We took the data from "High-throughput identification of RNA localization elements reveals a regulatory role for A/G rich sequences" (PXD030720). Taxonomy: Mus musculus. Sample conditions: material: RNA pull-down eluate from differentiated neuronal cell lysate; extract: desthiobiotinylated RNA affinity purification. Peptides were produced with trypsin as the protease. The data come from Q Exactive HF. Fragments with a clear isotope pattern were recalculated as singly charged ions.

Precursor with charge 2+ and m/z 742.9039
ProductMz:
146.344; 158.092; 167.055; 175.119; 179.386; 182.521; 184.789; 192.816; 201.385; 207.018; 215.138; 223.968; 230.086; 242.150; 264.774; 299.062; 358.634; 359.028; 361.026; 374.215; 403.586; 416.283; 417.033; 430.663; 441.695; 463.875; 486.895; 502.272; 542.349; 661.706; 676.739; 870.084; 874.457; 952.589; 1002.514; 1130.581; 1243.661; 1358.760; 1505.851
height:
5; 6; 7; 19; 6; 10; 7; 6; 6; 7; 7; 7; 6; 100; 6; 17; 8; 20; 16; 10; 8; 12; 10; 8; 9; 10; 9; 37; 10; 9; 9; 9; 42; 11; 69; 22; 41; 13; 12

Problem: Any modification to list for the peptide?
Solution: No.

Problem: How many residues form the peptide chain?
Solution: 12 residues.

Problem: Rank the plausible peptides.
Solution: LQIQQQMLQAQR - 99%

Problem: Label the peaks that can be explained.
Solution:
mz,ion
242.150,b2
1002.514,y8
874.457,y7
1243.661,y10
502.272,y4
1130.581,y9
175.119,y1
374.215,y3
158.092,y1-NH3

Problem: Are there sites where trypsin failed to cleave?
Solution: It has none.

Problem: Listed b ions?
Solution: b2.

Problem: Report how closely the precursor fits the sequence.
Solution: That is an error of +0.2 ppm, since the calculated m/z is 742.9037.

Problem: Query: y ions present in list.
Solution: y1, y3, y4, y7, y8, y9 and y10.